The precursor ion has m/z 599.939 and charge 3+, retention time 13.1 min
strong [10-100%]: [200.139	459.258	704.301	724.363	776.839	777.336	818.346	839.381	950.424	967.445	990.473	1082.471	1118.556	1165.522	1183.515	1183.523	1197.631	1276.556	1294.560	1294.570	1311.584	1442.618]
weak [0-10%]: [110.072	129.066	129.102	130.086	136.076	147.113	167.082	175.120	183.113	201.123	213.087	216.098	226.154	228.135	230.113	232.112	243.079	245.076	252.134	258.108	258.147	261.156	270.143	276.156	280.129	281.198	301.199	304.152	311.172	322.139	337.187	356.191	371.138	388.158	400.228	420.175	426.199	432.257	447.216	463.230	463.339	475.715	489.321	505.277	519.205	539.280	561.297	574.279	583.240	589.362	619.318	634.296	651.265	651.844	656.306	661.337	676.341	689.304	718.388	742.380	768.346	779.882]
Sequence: NLQMQTDQDYEREK
Certainty: very high
Chemical formula: C73H116N22O29S
Theoretical neutral mass: 1796.7999 Da
Explained intensity: 53%
Bonds covered: 12 of 13
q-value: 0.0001
Assignments: 129.102: y(1)-H2O; 130.086: y(1)-NH3; 136.076: immonium Y; 147.113: y(1); 200.139: a(2); 228.135: b(2); 230.113: internal-QT; 258.147: y(2)-H2O; 276.156: y(2); 356.191: b(3); 432.257: y(3); 475.715: y(7)-NH3++; 561.297: y(4); 724.363: y(5); 776.839: y(12)-H2O++; 777.336: y(12)-NH3++; 839.381: y(6); 950.424: y(7)-NH3; 967.445: y(7); 1082.471: y(8); 1165.522: y(9)-H2O; 1183.523: y(9); 1294.560: y(10)-NH3; 1311.584: y(10); 1442.618: y(11)

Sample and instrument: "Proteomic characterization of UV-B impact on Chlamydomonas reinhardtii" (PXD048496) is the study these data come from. The biological source of the sample is Chlamydomonas reinhardtii. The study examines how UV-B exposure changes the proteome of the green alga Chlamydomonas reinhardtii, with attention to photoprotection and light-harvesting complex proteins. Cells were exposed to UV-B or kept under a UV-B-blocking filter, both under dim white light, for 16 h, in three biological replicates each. Recorded for this sample: material: cells, membrane-enriched pellet; treatment: control (UV-B blocked); time: 16 h; medium: High Salt Medium. Proteins were proteolysed with trypsin. The data come from Q Exactive HF.